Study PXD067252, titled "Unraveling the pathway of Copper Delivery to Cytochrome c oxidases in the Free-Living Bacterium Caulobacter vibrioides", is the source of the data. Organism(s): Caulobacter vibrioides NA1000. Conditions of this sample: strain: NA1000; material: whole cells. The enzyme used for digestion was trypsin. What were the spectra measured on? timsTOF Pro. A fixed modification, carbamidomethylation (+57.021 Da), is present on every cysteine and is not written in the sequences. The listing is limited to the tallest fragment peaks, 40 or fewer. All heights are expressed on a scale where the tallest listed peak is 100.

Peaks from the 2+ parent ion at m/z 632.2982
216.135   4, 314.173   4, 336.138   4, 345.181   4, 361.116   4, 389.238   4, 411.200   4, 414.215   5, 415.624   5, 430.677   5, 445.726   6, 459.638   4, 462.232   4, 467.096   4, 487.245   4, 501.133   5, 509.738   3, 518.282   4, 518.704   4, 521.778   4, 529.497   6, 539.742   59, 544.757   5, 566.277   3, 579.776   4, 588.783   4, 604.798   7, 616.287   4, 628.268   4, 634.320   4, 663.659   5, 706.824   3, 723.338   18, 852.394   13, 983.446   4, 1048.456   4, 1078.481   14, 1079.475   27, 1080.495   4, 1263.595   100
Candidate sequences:
* GKPEEGGFSAER, probability 90%
Molecular formula: C53H82N16O20
Precursor error: -5.8 ppm
Cleavages seen: 4 of 11
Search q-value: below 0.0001
Protein: Beta-lactamase family protein (CCNA_01638, A0A0H3C8K6)
Residues whose order the peaks leave open: G1-K2, P3-E4, G6-F8, S9-R12
Peaks accounted for:
y4	462.232
y7	723.338
y8	852.394
y10	1078.481
y10++	539.742
parent	1263.595